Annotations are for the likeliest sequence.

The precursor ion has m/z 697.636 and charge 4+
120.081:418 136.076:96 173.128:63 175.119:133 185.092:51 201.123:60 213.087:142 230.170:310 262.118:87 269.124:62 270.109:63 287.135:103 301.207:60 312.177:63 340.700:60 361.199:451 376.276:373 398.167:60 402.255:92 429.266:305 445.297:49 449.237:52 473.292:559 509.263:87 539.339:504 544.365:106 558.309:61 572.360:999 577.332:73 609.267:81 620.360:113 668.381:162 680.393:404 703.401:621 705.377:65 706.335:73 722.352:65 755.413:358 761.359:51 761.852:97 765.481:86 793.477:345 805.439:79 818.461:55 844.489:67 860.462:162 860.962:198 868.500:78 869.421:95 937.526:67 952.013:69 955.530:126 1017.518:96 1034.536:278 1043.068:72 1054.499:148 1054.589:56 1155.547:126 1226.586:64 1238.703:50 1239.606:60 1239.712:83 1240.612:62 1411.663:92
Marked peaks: 120.08 is immonium F; 136.08 is immonium Y; 173.13 is internal IS-CO; 185.09 is internal PD-CO; 201.12 is internal IS; 213.09 is internal PD; 230.17 is cleaved tag; 270.11 is internal PDG; 301.21 is b1; 376.28 is y1; 398.17 is internal PDGQ; 402.26 is b2; 445.30 is a3; 473.29 is b3; 539.34 is y2; 544.37 is a4; 572.36 is b4; 620.36 is internal FK[+229.1629]D; 668.38 is y3; 703.40 is b5; 755.41 is y4; 844.49 is y10^2; 860.46 is b12^2; 860.96 is b12^2+i; 868.50 is y5; 937.53 is y6-H2O; 952.01 is b14-NH3^2; 955.53 is y6; 1043.07 is y14^2
ID: [+229.1629]-ATAVMPDGQFK[+229.1629]DISLSEYK[+229.1629] [secure]
PTMs: a TMT 6/10/11-plex tag on the N-terminus, a TMT 6/10/11-plex tag on K11 and a TMT 6/10/11-plex tag on K19
Formula: C117[13C]12H206N25[15N]3O37S
Matched intensity: 60%
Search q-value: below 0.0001
Taxon: Mus musculus
Precursor neutral mass: 2786.515 Da
Residues whose order the peaks leave open: P6-Q9, F10-D12
Probable co-eluting peptide: [+229.1629]-AGAPPGLFNVVQGGAATGQFLC[+57.0215]HHR [z=4] - 175.12 is y1; 312.18 is y2; 429.27 is b3; 449.24 is y3; 609.27 is y4; 680.39 is b6; 722.35 is y5; 793.48 is b7; 869.42 is y6; 1054.50 is y8; 1054.59 is b9; 1155.55 is y9; 1226.59 is y10; 1411.66 is y13

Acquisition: Origin (species): Mus musculus. Sample conditions: strain: C57BL/6N; sex: male and female mixed in TMT set. The proteins were cleaved with trypsin. The instrument was Orbitrap Exploris 240, and the fragmentation method was HCD.